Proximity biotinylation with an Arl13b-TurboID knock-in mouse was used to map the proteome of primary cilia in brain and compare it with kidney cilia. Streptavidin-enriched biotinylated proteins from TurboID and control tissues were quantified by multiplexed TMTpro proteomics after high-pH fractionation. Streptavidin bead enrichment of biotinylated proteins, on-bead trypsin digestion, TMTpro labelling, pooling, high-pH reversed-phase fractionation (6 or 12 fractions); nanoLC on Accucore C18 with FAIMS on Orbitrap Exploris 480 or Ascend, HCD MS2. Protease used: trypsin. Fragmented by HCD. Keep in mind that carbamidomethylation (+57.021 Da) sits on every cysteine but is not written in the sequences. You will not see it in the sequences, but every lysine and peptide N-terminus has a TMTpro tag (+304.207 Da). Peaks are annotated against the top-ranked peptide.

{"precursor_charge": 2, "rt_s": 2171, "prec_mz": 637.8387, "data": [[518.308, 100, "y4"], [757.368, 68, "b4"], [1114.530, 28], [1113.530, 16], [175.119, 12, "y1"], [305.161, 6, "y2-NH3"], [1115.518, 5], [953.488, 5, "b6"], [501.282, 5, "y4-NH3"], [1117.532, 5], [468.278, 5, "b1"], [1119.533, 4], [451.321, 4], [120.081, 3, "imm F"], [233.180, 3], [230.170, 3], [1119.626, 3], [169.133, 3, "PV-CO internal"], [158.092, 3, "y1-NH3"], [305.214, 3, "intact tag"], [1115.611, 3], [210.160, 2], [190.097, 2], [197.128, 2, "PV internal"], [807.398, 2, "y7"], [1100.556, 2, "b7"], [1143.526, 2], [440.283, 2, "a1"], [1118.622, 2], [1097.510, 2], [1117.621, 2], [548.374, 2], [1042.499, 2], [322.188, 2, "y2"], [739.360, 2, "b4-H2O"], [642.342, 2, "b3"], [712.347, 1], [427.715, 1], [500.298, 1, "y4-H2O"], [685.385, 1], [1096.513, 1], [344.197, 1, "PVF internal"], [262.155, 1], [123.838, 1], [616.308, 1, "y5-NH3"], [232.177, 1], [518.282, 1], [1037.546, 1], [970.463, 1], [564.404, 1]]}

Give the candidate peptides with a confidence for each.
1. YSSDPVFR: 0.98

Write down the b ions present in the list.
b1, b3, b4, b6 and b7.

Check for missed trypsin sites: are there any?
No.

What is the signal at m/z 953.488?
m/z 953.488 represents b6, namely the first 6 residues (YSSDPV), charge 1+.

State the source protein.
Tetratricopeptide repeat protein 21B (Ttc21b, Q0HA38), residues 33 to 40.